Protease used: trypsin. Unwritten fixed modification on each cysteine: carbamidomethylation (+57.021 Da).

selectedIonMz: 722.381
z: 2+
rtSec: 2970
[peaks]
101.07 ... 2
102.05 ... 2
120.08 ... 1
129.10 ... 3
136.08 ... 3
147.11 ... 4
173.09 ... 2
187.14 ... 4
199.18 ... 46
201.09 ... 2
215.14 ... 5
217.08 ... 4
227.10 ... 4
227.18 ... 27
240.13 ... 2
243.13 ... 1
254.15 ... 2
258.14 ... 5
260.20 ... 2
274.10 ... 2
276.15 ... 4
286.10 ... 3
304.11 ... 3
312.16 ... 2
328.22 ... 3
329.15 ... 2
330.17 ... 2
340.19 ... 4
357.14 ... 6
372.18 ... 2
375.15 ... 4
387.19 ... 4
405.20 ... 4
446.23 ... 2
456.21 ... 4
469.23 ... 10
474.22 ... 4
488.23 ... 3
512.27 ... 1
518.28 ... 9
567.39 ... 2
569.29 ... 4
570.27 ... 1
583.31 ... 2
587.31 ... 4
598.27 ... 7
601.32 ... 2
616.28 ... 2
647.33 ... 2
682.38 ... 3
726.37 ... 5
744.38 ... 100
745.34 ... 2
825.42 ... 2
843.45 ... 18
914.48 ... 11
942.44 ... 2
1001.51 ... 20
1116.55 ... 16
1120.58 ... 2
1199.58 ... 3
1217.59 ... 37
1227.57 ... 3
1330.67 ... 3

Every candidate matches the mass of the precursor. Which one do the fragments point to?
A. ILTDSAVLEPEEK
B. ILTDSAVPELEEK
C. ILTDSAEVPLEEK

Answer: B

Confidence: confident
Assigned peaks: E immonium at 102.05, y1-H2O+ at 129.10, y1+ at 147.11, LT-CO internal at 187.14, a2+ at 199.18, LT internal at 215.14, TD internal at 217.08, PE internal at 227.10, b2+ at 227.18, EL internal at 243.13, y2-H2O+ at 258.14, DSA internal at 274.10, y2+ at 276.15, TDS-H2O internal at 286.10, TDS internal at 304.11, LTD-H2O internal at 312.16, b3+ at 328.22, LTD internal at 330.17, PEL internal at 340.19, ELE internal at 372.18, TDSA internal at 375.15, y3-H2O+ at 387.19, y3+ at 405.20, PELE internal at 469.23, b5-H2O+ at 512.27, y4+ at 518.28, b6-H2O+ at 583.31, PELEE internal at 598.27, b6+ at 601.32, y5+ at 647.33, b7-H2O+ at 682.38, y6-H2O+ at 726.37, y6+ at 744.38, y7+ at 843.45, y8+ at 914.48, y9+ at 1001.51, y10+ at 1116.55, y11-H2O+ at 1199.58, y11+ at 1217.59, y12+ at 1330.67